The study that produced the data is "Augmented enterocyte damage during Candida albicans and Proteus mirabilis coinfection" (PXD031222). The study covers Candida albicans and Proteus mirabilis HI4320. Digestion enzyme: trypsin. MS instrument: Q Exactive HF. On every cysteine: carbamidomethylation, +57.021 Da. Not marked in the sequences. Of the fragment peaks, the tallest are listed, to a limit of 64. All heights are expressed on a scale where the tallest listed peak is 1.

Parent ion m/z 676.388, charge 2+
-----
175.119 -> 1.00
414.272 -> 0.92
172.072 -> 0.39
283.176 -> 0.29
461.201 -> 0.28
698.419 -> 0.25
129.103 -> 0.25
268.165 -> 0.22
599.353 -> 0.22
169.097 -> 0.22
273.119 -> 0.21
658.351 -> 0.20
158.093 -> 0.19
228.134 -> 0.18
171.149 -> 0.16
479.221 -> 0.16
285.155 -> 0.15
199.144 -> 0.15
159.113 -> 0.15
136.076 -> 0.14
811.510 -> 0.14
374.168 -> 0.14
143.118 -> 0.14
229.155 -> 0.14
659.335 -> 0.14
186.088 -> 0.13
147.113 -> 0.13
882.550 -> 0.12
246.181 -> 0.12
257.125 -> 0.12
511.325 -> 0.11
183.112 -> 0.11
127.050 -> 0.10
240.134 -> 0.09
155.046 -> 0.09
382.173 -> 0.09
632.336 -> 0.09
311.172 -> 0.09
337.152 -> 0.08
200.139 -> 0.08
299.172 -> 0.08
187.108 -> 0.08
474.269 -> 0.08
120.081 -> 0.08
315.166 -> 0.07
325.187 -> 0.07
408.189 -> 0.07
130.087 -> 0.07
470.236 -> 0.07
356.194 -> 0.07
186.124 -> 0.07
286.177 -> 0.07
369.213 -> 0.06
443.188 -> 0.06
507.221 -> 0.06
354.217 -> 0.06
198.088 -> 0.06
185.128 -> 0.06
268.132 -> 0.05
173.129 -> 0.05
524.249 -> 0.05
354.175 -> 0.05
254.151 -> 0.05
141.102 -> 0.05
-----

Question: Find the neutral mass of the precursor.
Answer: 1350.761 Da; that is (m/z − 1.00728) times 2.

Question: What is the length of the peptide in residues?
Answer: A total of 14 residues.

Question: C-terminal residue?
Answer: It is lysine (K).

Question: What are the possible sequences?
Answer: GNLNAAIVGQPAVK, very strong

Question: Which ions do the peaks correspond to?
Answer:
ion	m/z
y1-H2O	129.10
y1-NH3	130.09
y1	147.11
b2-NH3	155.05
b2	172.07
y2-NH3	229.16
y2	246.18
internal NAA	257.13
b3-NH3	268.13
internal PAV	268.17
b3	285.16
internal LNA	299.17
internal GQPA	354.18
b4-NH3	382.17
y4	414.27
b5	470.24
b6-NH3	524.25
y6	599.35
y7	698.42
y8	811.51
y9	882.55

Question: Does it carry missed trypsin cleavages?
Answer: Missed cleavages: none.

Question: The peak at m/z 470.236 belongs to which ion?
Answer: At m/z 470.236 the ion is b5, which denotes the first 5 residues (GNLNA), charge 1+.

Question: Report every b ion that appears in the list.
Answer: b2, b3 and b5.